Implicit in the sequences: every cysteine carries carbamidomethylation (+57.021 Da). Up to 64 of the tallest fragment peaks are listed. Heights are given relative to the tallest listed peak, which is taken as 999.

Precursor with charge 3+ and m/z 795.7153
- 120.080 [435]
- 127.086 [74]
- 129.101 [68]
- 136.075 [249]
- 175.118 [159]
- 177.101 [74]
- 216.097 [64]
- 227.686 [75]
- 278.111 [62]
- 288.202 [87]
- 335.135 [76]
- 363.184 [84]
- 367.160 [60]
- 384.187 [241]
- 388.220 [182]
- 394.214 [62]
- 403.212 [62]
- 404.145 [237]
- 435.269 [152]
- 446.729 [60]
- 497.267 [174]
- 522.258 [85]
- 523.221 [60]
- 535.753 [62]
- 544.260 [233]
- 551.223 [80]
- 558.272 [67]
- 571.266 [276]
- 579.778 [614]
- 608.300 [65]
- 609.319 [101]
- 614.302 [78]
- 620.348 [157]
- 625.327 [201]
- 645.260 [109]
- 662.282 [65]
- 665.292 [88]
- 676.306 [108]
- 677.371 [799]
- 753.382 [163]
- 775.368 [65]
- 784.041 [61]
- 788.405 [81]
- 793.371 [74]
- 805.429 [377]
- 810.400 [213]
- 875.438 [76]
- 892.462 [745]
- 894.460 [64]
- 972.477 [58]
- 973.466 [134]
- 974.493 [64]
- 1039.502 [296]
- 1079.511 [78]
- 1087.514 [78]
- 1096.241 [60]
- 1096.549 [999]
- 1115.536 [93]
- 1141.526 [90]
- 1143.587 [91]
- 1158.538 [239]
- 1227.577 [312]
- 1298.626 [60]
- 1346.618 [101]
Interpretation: [Carbamyl]-DPKLQQGYNAMGFSQGGQFLR [low] or DPK[Carbamyl]LQQGYNAMGFSQGGQFLR [very low]
The fragments leave the site open.
Fragment ions (top candidate): 120.080: Imm-F, 136.075: Imm-Y, 175.118: y1, 216.097: int SQ, 278.111: int YN, 288.202: y2, 335.135: int GYN, 367.160: b3-NH3, 384.187: b3, 403.212: y7++, 435.269: y3, 446.729: y8++, 497.267: b4, 535.753: b9-NH3++, 544.260: b9++, 571.266: b10-NH3++, 579.778: b10++, 608.300: b5-NH3, 614.302: y11++, 620.348: y5, 625.327: b5, 665.292: b12-NH3++, 677.371: y6, 753.382: b6, 788.405: y7-NH3, 793.371: b7-NH3, 805.429: y7, 810.400: b7, 875.438: y8-NH3, 892.462: y8, 973.466: b8, 1079.511: y10-NH3, 1087.514: b9, 1096.549: y10, 1141.526: b10-NH3, 1158.538: b10, 1227.577: y11, 1298.626: y12, 1346.618: b12

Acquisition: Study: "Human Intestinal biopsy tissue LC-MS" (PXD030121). This one is from Homo sapiens. Protease: trypsin. Acquisition: HCD on Orbitrap Exploris 480.